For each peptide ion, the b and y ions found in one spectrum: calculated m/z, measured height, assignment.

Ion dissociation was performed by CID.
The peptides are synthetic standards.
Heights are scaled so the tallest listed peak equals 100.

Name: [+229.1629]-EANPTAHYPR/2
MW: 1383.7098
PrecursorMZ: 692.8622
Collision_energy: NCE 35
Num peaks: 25
272.172 11 y2
322.169 4 y5²⁺
359.213 39 b1
372.693 3 y6²⁺
421.219 2 y7²⁺
430.250 25 b2
435.235 12 y3
475.748 44 b7²⁺
478.241 2 y8²⁺
513.759 3 y9²⁺
544.293 100 b3
557.280 27 b8²⁺
572.294 24 y4
605.806 6 b9²⁺
641.346 10 b4
643.331 23 y5
742.393 15 b5
744.379 7 y6
813.430 52 b6
841.432 79 y7
950.489 36 b7
955.474 33 y8
1026.512 55 y9
1113.553 34 b8
1210.605 12 b9

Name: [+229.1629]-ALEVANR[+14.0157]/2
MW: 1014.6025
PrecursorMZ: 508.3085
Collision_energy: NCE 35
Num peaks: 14
189.135 49 y1
237.145 2 y4²⁺
301.207 42 b1
303.178 6 y2
358.208 2 y6²⁺
374.215 11 y3
414.291 35 b2
473.283 74 y4
543.334 100 b3
602.326 32 y5
642.402 68 b4
713.440 77 b5
715.410 61 y6
827.482 91 b6

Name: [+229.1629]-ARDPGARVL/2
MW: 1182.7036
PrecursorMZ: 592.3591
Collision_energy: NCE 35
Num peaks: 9
399.227 3 b6²⁺
442.259 1 y8²⁺
457.308 3 b2
458.309 1 y4
477.278 3 b7²⁺
526.812 1 b8²⁺
572.335 87 b3
612.383 100 y6
727.410 1 y7

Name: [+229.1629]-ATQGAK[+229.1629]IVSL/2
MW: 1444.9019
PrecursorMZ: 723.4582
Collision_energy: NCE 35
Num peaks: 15
301.207 9 b1
402.255 7 b2
508.319 61 b6²⁺
530.314 9 b3
564.861 82 b7²⁺
587.335 5 b4
614.395 100 b8²⁺
658.372 74 b5
788.544 7 y5
859.581 4 y6
916.603 16 y7
1015.630 2 b6
1044.661 8 y8
1128.714 2 b7
1145.709 17 y9

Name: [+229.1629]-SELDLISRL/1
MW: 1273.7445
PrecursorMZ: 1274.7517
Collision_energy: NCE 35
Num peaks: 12
446.245 4 b2
488.319 20 y4
559.329 5 b3
601.403 100 y5
674.356 43 b4
716.430 10 y6
787.440 31 b5
829.514 30 y7
900.524 37 b6
958.557 4 y8
987.556 13 b7
1143.657 53 b8

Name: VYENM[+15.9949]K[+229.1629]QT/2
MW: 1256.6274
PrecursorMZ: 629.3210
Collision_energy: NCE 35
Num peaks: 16
248.124 5 y2
263.139 12 b2
376.712 1 y4²⁺
392.182 8 b3
433.734 9 y5²⁺
498.255 26 y6²⁺
505.763 12 b6²⁺
506.225 6 b4
569.792 100 b7²⁺
579.787 21 y7²⁺
605.382 26 y3
653.260 8 b5
752.417 11 y4
866.460 33 y5
995.503 20 y6
1010.518 22 b6

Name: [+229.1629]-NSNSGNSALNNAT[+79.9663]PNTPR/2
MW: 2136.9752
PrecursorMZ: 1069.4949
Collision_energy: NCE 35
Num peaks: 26
344.213 1 b1
373.219 3 y3
431.245 1 b2
545.288 3 b3
584.315 100 y5
632.320 3 b4
668.306 1 y12²⁺
765.329 1 y6
803.385 6 b6
836.366 1 y7
890.417 4 b7
950.409 5 y8
961.454 7 b8
1074.538 3 b9
1177.536 3 y10
1188.581 7 b10
1248.573 1 y11
1302.624 6 b11
1335.605 2 y12
1373.661 10 b12
1506.670 2 y14
1554.675 3 b13
1593.702 1 y15
1765.770 2 b15
1794.777 1 y17
1866.818 1 b16